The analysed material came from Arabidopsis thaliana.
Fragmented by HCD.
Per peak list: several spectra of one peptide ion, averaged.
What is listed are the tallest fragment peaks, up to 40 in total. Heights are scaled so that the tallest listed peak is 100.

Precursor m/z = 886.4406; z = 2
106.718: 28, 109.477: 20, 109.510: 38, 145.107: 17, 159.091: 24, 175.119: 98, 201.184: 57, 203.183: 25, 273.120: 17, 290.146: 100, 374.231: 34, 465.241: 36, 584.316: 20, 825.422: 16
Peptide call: [iTRAQ8plex]-C[Carbamidomethyl]FVGGLAWATDDR
Confidence: 0.90
Modified residues: an iTRAQ 8-plex tag on the N-terminus and carbamidomethylation on C1
Chemical formula: C71[13C]7H118N21[15N]O23S
Explained intensity: 59%
Source protein: Glycine-rich RNA-binding protein 7 (RBG7, Q03250)
Residues: 10-22
Organism: Arabidopsis thaliana
Order not fixed by the main ion series: F2-G5, L6-D11
Fragment matches:
159.091  imm. W
175.119  y1
273.120  y2-NH3
290.146  y2
465.241  b1
584.316  a2
825.422  b5